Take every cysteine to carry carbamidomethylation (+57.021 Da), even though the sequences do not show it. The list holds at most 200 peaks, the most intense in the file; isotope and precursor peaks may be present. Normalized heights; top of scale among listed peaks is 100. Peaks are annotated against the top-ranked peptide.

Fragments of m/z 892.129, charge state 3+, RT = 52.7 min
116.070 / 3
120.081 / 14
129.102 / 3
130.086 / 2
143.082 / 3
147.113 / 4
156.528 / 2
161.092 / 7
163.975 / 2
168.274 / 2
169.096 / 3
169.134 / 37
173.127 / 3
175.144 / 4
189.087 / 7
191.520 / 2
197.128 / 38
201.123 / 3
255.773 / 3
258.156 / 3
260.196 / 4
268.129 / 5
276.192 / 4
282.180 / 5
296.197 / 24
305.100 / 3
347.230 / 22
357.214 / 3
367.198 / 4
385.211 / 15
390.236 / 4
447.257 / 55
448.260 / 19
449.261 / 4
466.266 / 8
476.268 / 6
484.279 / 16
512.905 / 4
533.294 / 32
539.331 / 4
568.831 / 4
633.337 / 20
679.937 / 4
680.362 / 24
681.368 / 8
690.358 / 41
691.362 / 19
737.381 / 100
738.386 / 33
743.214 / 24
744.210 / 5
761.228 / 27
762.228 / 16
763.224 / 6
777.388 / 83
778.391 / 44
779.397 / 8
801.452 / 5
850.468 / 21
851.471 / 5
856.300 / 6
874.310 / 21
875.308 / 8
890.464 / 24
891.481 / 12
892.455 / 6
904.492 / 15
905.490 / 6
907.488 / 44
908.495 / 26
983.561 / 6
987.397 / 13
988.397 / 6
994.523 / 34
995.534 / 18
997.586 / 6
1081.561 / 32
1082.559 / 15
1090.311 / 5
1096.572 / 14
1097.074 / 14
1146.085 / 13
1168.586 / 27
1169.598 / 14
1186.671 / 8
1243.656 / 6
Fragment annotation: y7+ at 737.381, y9+ at 907.488, int PV at 197.128, int PV-CO at 169.134, y10+ at 994.523, y7+ 13C at 738.386, y5+ at 533.294, y11+ at 1081.561, y12+ at 1168.586, y9+ 13C at 908.495, int PVV at 296.197, y9-NH3+ at 890.464, y6+ at 680.362, y3+ at 347.230, y8+ at 850.468, y10+ 13C at 995.534, b5+ at 484.279, b4+ at 385.211, y11+ 13C at 1082.559, b8+ at 904.492, y12+ 13C at 1169.598, imm(F) at 120.081, b5-H2O+ at 466.266, y6+ 13C at 681.368, a2+ at 161.092, b2+ at 189.087, y24++ at 1243.656, y4+ at 476.268, b8+ 13C at 905.490, int PAI at 282.180, b3-H2O+ at 268.129, y8+ 13C at 851.471, y1+ at 147.113, y2+ at 260.196, b4-H2O+ at 367.198, int IS-CO at 173.127, a4+ at 357.214, int IS at 201.123, int TR at 258.156, y1-H2O+ at 129.102, int PA at 169.096, y1-NH3+ at 130.086
Hits:
1. TSPVVYTRPAISSFSSSGIGFGESLK (prob. 0.99)
Calculated mass: 2673.3650 Da; Cleavages seen: 16 of 25; Protein match: Nuclear pore complex protein Nup153 (NUP153, P49790); Residues: 632-657; Order not shown by the fragments: T1-S2, P3-V4, Y6-R8, P9-F14

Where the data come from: Sample source (organism): Homo sapiens. The method of fragmentation was HCD.